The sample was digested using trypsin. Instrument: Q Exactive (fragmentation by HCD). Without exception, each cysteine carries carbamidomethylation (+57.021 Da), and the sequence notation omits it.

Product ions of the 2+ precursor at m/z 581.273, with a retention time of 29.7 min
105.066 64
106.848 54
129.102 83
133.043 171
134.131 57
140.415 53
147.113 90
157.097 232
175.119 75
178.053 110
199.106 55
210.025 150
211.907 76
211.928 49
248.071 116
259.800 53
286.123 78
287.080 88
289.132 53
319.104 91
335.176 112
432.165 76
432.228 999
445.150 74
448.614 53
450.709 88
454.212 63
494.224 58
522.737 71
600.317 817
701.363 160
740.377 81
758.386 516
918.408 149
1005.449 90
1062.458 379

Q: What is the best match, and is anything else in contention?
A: VGSCGTPAPGMK [99%]

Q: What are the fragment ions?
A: y1 = 147.113 | y3 = 335.176 | y4 = 432.228 | y6 = 600.317 | y7 = 701.363 | y8 = 758.386 | y9 = 918.408 | y10 = 1005.449 | b2 = 157.097 | y8-H2O = 740.377 | y9-H2O 2+ = 450.709 | y10-H2O 2+ = 494.224 | y11-H2O 2+ = 522.737 | a2 = 129.102 | internal TP = 199.106 | internal SC = 248.071 | internal PGM = 286.123 | internal PAPGM = 454.212 | Imm-C(cam) = 133.043